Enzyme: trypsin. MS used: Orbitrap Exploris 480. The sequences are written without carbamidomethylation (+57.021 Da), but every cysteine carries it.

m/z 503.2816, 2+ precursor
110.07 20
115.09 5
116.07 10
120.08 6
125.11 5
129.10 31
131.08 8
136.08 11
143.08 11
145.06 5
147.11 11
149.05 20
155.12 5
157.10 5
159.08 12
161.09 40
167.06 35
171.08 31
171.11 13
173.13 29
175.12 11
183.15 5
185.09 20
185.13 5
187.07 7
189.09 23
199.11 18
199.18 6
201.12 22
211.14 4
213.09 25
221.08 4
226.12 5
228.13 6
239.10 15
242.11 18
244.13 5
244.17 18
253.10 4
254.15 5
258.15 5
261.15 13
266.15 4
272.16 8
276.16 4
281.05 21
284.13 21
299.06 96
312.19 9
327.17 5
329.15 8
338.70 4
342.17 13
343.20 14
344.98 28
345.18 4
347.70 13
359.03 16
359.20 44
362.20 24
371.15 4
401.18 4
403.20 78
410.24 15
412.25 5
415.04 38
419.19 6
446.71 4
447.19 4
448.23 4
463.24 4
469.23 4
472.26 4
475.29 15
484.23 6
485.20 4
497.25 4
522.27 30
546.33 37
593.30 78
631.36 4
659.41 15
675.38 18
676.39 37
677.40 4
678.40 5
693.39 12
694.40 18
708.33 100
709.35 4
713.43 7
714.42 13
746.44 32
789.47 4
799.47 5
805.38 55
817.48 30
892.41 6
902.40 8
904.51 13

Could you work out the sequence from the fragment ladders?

In neutral form, the 2+ precursor at m/z 503.2816 has a mass of 1004.549 Da.

y series, read from the C-terminus, starting from water plus a proton (19.018):
y1 147.11: +128.09 = K
y2 261.15: +114.04 = N
y3 362.20: +101.05 = T
y4 475.29: +113.09 = L/I
y5 546.33: +71.04 = A
y6 659.41: +113.08 = L/I
y7 746.44: +87.03 = S
y8 817.48: +71.04 = A
y9 904.51: +87.03 = S
How far from the last y ion to MH+? 101.05 = T

The matched peptide reads TSASIALTNK and has a calculated mass of 1004.550 Da. The steps do not tell L from I, so the letters chosen there are not shown by the ladders.

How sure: near certain, 99%
Peak identities: 129.10 is y1-H2O+ | 147.11 is y1+ | 161.09 is a2+ | 171.08 is b2-H2O+ | 189.09 is b2+ | 242.11 is b3-H2O+ | 244.13 is y2-NH3+ | 261.15 is y2+ | 329.15 is b4-H2O+ | 345.18 is y3-NH3+ | 362.20 is y3+ | 475.29 is y4+ | 546.33 is y5+ | 659.41 is y6+ | 746.44 is y7+ | 799.47 is y8-H2O+ | 817.48 is y8+ | 904.51 is y9+